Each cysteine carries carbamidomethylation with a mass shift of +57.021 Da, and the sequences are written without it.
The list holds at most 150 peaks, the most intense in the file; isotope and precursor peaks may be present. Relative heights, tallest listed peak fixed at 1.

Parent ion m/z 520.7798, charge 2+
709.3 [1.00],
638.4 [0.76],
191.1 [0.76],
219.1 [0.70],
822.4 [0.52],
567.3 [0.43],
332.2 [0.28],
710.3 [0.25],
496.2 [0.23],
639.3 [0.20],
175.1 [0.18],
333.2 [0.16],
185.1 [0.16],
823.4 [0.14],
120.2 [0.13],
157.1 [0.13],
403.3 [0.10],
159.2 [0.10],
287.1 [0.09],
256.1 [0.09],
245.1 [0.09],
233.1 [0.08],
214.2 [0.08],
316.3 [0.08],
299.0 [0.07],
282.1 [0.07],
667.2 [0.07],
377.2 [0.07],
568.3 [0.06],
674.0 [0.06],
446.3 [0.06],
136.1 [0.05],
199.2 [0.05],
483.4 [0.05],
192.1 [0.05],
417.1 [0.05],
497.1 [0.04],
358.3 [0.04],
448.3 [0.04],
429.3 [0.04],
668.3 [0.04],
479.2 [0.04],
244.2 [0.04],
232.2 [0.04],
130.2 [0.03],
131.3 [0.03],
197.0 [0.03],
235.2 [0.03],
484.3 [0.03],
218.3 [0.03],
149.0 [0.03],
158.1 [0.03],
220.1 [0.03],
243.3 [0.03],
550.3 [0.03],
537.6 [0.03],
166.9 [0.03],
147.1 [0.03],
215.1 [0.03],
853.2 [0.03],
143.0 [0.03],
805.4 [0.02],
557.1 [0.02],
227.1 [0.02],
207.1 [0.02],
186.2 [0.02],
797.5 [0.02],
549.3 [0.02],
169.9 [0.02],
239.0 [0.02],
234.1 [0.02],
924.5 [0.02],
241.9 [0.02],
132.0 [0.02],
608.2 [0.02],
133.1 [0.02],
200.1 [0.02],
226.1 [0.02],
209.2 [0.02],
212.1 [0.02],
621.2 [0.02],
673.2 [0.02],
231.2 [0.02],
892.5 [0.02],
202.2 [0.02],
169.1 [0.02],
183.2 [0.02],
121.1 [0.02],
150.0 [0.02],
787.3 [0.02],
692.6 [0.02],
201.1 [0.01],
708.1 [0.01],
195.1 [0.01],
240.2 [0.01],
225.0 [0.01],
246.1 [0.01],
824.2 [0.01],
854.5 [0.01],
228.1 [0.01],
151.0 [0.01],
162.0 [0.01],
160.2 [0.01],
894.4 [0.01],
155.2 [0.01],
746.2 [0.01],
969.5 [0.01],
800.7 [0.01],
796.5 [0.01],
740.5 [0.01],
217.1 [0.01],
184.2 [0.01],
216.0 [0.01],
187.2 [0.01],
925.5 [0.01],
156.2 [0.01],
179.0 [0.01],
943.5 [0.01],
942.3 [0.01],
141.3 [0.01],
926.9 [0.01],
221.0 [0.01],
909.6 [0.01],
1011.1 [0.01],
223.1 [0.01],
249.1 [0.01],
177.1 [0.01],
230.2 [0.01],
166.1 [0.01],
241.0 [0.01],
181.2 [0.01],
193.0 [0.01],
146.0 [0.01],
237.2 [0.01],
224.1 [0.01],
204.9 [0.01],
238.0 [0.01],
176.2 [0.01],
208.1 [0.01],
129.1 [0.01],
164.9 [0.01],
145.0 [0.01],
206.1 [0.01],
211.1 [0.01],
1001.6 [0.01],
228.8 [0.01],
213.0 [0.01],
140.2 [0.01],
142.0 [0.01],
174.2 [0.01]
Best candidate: AFLAAAYASR [firm, 99%]
Chemical formula: C48H73N13O13
Monoisotopic mass: 1039.5451 Da
Precursor error: -0.0 ppm
Explained intensity: 70%
Cleavages seen: 7 of 9
Species: Mycolicibacterium smegmatis
Order not fixed by the main ion series: A1-F2, A8-S9
Assignments:
120.2  F immonium
136.1  Y immonium
157.1  y1-H2O
175.1  y1
191.1  a2
219.1  b2
244.2  y2-H2O
245.1  y2-NH3
316.3  y3-NH3
332.2  b3
333.2  y3
403.3  b4
446.3  a5
479.2  y4-NH3
496.2  y4
497.1  y4 iso1
549.3  y5-H2O
550.3  y5-NH3
567.3  y5
568.3  y5 iso1
638.4  y6
639.3  y6 iso1
709.3  y7
710.3  y7 iso1
805.4  y8-NH3
822.4  y8
823.4  y8 iso1

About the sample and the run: Taxonomy: Mycolicibacterium smegmatis. enzyme=trypsin. Acquired on Orbitrap Fusion. The fragment scans are low resolution (about ±0.5 m/z).